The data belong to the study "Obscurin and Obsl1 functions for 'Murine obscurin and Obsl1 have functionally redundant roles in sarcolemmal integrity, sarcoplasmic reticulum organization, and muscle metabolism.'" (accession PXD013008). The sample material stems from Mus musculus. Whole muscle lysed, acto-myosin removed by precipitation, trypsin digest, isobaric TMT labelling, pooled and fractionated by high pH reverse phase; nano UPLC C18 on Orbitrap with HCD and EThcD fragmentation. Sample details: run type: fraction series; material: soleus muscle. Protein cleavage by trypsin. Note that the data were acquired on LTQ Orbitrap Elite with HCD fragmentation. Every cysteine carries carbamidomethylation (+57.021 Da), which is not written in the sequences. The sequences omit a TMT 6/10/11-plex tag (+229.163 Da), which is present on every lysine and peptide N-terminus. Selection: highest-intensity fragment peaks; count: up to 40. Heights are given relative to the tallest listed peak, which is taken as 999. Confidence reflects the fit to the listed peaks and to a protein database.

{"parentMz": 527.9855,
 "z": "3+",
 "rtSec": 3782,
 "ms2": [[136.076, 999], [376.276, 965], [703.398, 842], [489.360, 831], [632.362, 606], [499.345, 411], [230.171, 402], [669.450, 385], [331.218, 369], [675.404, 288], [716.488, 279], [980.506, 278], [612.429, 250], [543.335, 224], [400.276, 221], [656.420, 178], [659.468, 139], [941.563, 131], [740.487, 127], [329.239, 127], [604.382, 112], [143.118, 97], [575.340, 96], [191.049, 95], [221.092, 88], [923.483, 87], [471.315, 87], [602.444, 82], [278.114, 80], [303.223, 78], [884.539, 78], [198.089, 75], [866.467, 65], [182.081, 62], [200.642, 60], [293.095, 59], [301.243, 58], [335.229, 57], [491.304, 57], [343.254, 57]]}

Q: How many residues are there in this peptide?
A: It has 11 residues.

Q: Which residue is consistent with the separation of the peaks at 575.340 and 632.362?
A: gap=57.022; residue=glycine (G); residue mass=57.021

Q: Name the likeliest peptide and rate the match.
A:
#1 TPFGAYGGLLK	99%

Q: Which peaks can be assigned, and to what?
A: 376.28 -> y1; 489.36 -> y2; 602.44 -> y3; 659.47 -> y4; 716.49 -> y5; 331.22 -> b1; 575.34 -> b3; 632.36 -> b4; 703.40 -> b5; 866.47 -> b6; 923.48 -> b7; 980.51 -> b8; 303.22 -> a1; 400.28 -> a2; 675.40 -> a5; 221.09 -> YG internal; 278.11 -> YGG internal; 136.08 -> imm. Y; 230.17 -> whole tag